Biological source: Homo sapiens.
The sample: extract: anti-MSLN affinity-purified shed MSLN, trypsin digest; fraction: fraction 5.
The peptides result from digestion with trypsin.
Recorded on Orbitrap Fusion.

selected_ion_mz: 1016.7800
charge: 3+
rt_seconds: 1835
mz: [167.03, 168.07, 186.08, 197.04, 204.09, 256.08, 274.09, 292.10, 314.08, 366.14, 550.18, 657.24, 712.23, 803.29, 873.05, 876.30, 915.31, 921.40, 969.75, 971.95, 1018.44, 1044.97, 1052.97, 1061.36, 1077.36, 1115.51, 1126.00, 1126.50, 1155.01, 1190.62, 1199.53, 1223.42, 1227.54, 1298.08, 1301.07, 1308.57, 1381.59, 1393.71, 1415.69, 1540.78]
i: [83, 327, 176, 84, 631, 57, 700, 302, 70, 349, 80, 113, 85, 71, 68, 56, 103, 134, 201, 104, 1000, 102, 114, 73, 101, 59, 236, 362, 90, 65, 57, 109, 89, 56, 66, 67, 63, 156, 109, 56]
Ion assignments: -
Proposed peptides: unknown
Measured neutral mass: 3047.318 Da